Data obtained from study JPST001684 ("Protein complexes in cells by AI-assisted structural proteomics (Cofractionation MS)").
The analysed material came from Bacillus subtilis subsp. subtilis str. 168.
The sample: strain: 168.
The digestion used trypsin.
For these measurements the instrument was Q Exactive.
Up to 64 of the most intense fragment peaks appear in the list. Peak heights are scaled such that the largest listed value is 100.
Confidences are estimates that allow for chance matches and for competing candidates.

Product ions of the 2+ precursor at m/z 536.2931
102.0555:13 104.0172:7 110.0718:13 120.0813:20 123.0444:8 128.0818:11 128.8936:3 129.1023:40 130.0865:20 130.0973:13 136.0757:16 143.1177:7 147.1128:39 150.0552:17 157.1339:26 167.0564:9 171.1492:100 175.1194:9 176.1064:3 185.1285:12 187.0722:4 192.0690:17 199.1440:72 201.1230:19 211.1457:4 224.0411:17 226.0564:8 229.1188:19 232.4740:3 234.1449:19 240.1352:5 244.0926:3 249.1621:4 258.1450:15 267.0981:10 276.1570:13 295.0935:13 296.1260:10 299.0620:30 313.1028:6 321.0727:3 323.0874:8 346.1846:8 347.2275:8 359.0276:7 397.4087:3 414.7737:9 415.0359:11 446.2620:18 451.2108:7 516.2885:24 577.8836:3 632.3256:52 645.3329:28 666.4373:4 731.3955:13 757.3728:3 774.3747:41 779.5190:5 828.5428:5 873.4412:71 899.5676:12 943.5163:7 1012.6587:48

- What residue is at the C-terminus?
  R, that is, arginine.

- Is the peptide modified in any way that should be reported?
  Nope.

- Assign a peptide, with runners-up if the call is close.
  1) VVVEEGINGR (near certain, 99%)

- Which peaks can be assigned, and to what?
  102.0555	imm(E)
171.1492	a2
175.1194	y1
199.1440	b2
346.1846	y3
516.2885	y5
645.3329	y6
774.3747	y7
873.4412	y8